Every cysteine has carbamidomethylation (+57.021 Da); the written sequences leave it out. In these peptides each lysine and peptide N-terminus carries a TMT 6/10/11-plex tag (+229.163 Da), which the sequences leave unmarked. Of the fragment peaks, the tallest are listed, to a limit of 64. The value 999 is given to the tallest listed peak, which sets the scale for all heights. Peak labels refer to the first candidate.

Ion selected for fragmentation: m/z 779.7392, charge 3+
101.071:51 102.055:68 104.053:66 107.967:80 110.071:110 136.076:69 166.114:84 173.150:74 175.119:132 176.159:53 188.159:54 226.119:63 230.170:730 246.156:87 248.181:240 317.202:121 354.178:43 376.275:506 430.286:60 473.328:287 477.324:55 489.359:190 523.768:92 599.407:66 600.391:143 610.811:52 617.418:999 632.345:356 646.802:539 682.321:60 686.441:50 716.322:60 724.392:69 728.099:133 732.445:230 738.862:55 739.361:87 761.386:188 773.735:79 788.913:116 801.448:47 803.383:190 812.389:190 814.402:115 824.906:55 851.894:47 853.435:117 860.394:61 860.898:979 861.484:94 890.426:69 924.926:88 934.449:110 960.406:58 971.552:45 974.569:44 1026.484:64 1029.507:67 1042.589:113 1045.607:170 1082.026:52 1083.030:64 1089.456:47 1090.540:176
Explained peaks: Imm-Q at 101.07, Imm-E at 102.06, Imm-M at 104.05, cleaved tag at 230.17, b_1 at 317.20, y_1 at 376.28, b_2 at 430.29, y_2 at 489.36, b_7++ at 523.77, y_3-H2O at 599.41, y_3-NH3 at 600.39, y_3 at 617.42, b_4 at 632.35, b_9++ at 646.80, b_10++ at 682.32, y_10++ at 724.39, y_4 at 732.45, b_11++ at 738.86, b_11++ isotope at 739.36, b_5 at 761.39, precursor-H2O+++ at 773.74, y_11++ at 788.91, b_12++ at 803.38, b_13-H2O++ at 851.89, y_12++ at 853.44, b_13++ at 860.90, y_5 at 861.48, b_6 at 890.43, b_14++ at 924.93, y_6 at 974.57, b_7-NH3 at 1029.51, y_7 at 1045.61
Best hit: SLSDEERMDALEN[Deamidated]QLK
Confidence: 99%
Modifications: deamidation on N13; Formula: C92[13C]8H167N23[15N]2O36S; Error: +1.0 ppm; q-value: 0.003; From protein: Tropomyosin (A4URH3); Position in protein: 134-149

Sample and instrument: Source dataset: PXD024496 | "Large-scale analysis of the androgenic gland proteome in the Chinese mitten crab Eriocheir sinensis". Material from Eriocheir sinensis was analysed. Proteome profiling of the androgenic gland of the Chinese mitten crab, part of a genome project that combined multiple omics to study sexual development. Androgenic gland samples from three crabs were analysed with no experimental groups. Sample conditions: material: androgenic gland. Proteolysis was carried out with trypsin. Mass spectrometer: Q Exactive HF. Fragmentation method: HCD.